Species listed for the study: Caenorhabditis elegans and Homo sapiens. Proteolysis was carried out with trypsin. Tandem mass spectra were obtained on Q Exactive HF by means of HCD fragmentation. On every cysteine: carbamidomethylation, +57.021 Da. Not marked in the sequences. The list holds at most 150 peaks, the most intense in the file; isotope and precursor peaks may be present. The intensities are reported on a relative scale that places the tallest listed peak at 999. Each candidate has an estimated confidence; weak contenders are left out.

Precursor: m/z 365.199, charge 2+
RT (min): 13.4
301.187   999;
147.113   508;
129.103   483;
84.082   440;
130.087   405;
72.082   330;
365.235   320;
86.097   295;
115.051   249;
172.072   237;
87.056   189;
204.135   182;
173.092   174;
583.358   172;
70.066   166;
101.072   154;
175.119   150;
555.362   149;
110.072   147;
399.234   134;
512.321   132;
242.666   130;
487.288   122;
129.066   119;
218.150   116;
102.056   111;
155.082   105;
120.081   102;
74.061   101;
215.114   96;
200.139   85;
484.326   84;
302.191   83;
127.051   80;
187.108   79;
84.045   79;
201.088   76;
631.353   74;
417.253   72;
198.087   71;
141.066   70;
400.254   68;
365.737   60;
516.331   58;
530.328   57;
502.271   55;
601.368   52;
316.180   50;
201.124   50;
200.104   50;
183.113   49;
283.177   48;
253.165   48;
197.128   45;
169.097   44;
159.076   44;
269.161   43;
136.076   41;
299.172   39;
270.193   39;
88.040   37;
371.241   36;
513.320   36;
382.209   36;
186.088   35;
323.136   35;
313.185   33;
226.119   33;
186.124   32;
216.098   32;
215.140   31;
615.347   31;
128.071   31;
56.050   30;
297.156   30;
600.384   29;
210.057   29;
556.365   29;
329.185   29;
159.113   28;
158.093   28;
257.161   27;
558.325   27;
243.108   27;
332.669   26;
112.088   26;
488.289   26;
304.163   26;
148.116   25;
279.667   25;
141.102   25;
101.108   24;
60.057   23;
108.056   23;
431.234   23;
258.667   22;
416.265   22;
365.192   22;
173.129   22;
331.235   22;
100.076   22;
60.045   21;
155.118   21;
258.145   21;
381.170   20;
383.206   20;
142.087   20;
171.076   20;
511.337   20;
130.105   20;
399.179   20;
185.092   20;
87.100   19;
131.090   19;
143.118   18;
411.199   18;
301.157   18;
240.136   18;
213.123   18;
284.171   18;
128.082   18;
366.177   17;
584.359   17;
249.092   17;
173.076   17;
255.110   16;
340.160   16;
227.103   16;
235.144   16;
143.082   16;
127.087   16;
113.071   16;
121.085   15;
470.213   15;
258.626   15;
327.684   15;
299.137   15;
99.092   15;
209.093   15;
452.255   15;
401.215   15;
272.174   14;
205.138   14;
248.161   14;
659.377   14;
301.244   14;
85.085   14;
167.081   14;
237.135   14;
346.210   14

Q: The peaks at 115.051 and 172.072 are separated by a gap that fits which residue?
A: They sit 57.021 apart, and that matches glycine (G) (residue mass 57.021).

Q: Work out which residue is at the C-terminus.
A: Residue: lysine (K).

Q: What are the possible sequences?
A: GGGASVPGK
Assignment confidence: confident

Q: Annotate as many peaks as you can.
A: 60.045 immonium S | 70.066 immonium P | 72.082 immonium V | 84.082 immonium K-NH3 | 85.085 immonium K-NH3 iso1 | 87.056 a2+ | 101.108 immonium K | 115.051 b2+ | 129.103 y1-H2O+ | 130.087 y1-NH3+ | 130.105 y1-H2O+ iso1 | 131.090 y1-NH3+ iso1 | 147.113 y1+ | 148.116 y1+ iso1 | 172.072 b3+ | 173.076 b3+ iso1 | 186.088 internal-GGA | 186.124 y2-H2O+ | 187.108 y2-NH3+ | 198.087 internal-GAS-H2O | 204.135 y2+ | 205.138 y2+ iso1 | 215.114 a4+ | 216.098 internal-GAS | 235.144 y5-H2O++ | 240.136 internal-ASV-H2O | 243.108 b4+ | 258.145 internal-ASV | 279.667 y6++ | 283.177 y3-H2O+ | 299.172 y7-H2O++ | 301.187 y3+ | 302.191 y3+ iso1 | 327.684 y8-H2O++ | 400.254 y4+ | 411.199 b6-H2O+ | 487.288 y5+ | 488.289 y5+ iso1 | 558.325 y6+ | 615.347 y7+

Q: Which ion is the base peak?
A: m/z 301.187 is y3+: the last 3 residues (PGK), charge 1+.